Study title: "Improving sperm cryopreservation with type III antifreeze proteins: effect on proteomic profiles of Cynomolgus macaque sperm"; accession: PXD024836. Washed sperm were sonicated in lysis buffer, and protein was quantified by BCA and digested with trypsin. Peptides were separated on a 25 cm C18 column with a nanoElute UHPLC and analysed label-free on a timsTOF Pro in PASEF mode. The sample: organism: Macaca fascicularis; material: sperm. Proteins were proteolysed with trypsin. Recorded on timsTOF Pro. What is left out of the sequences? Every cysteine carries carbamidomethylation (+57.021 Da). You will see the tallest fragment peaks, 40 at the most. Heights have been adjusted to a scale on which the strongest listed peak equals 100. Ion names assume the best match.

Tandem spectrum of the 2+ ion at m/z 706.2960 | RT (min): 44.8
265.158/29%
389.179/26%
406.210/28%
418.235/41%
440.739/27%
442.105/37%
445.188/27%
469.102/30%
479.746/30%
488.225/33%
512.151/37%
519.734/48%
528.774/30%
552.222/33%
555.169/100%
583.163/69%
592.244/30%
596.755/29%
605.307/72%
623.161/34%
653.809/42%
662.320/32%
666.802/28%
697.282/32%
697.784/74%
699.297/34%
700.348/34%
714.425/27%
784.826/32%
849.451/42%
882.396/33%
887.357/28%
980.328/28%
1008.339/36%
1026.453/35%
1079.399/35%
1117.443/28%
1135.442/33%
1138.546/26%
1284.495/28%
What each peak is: 605.307 y5 | 488.225 y8-H2O²⁺ | 697.784 parent-NH3²⁺
Best match: VGM(ox)DSDWLMGER
Match confidence: 30%
Other possibilities: VGMDSDW(ox)LMGER 20%; none of these 50%
The peaks do not settle the modification site.
Observed mass: 1410.577 Da